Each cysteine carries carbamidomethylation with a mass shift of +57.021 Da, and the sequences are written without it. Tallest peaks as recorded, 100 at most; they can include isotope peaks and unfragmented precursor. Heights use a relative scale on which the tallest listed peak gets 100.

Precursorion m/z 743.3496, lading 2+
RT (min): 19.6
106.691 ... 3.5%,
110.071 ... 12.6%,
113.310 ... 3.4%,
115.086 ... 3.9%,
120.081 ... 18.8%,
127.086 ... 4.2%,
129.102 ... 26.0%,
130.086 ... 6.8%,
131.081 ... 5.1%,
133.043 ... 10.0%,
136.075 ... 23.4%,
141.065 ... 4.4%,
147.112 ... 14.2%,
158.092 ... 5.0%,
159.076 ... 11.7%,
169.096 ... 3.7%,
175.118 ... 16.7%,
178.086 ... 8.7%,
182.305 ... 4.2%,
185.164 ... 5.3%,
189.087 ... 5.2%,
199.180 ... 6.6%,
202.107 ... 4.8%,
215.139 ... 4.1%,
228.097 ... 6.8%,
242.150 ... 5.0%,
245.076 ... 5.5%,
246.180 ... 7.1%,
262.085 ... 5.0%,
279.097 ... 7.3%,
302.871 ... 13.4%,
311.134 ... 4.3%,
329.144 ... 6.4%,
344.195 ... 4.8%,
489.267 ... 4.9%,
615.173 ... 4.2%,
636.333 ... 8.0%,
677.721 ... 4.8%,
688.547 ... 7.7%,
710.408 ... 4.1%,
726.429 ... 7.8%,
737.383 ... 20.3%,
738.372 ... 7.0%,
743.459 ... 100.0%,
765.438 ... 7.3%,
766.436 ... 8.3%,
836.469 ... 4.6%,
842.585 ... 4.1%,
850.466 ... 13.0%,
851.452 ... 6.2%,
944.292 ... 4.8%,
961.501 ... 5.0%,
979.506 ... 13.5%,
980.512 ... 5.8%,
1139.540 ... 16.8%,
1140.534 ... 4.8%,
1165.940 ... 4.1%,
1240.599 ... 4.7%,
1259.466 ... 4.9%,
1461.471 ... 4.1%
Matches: {"ASSTCQ[+0.9840]LTFENVK": "high"}
PTMs: deamidation on Q6
Precursor error: +2.0 ppm
Intensity explained: 37%
Protein match: Short/branched chain specific acyl-CoA dehydrogenase, mitochondrial (Acadsb, Q9DBL1)
Taxon: Mus musculus
Neutral mass: 1484.685 Da
Residues whose order the peaks leave open: A1-S2, S3-T4, E10-N11
Ions assigned: 120.081: imm. F | 129.102: y1-H2O+ | 130.086: y1-NH3+ | 131.081: a2+ | 133.043: imm. C(cam) | 141.065: b2-H2O+ | 147.112: y1+ | 159.076: b2+ | 228.097: b3-H2O+ | 246.180: y2+ | 329.144: b4-H2O+ | 489.267: y4+ | 636.333: y5+ | 737.383: y6+ | 850.466: y7+ | 961.501: y8-H2O+ | 979.506: y8+ | 980.512: y8+ M+1 | 1139.540: y9+ | 1140.534: y9+ M+1

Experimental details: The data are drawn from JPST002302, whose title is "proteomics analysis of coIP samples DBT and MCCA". The origin of the sample is Mus musculus. Recorded for this sample: genotype: wild type; treatment: anti-MCCA antibody pull-down. Peptides were generated by digestion with trypsin. The fragmentation method was HCD, and the measurements were made on Q Exactive.